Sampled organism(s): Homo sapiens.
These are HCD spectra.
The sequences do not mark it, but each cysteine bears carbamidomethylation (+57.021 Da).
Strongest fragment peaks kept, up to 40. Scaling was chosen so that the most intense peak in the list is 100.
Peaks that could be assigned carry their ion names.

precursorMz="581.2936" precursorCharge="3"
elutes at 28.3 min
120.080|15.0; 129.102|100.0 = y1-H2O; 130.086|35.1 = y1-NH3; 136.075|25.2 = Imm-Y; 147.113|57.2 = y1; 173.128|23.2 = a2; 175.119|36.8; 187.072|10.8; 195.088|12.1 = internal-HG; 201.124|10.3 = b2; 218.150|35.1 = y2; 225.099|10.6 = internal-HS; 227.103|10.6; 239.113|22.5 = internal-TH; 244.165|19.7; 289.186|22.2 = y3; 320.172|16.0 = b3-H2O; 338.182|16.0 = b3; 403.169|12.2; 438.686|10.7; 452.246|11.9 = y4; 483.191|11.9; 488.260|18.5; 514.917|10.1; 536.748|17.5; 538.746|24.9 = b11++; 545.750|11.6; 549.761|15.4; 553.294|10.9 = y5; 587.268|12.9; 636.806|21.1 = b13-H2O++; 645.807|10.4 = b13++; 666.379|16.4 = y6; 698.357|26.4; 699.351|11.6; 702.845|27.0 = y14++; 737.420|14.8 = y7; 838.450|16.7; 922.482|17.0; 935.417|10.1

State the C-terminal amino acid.
K, lysine.

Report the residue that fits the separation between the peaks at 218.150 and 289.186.
Observed difference: 71.036. Matching residue: alanine (A). Residue mass: 71.037.

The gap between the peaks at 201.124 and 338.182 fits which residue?
Delta = 137.058; match: histidine (H) (residue mass 137.059).

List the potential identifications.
{"VTHSSGNHGQALTYAAK": 0.99}

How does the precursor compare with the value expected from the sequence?
The calculated m/z comes out at 581.2921, for an error of +2.7 ppm.

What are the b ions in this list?
b2, b3, b11 and b13.